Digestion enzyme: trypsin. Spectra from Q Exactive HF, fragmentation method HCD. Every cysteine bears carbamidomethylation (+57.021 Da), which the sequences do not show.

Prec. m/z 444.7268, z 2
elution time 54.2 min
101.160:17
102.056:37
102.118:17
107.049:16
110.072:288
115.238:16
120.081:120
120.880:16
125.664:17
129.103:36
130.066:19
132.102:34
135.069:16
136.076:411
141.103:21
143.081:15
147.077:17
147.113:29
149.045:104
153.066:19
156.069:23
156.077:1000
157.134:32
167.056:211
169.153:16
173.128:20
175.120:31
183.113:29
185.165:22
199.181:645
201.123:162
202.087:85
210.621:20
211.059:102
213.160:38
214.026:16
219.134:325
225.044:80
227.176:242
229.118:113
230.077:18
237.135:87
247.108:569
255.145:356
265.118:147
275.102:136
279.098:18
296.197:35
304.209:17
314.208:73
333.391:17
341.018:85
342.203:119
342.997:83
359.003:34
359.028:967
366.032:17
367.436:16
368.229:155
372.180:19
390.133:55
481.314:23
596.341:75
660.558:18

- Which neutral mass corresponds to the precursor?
  887.439 Da, i.e. (m/z − 1.00728) × 2.

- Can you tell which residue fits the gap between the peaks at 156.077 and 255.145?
  The residue matching the gap of 99.068 is valine (V), residue mass 99.068.

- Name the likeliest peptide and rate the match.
  1. EYDLIVH	98%

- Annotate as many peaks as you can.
    156.077 y1
  255.145 y2
  368.229 y3
  481.314 y4
  596.341 y5
  237.135 y2-H2O
  275.102 b2-H2O
  390.133 b3-H2O
  102.056 a1
  265.118 a2
  342.203 int(DLI)
  110.072 immonium H
  136.076 immonium Y

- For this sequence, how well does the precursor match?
  The expected m/z is 444.7267, making the error +0.2 ppm.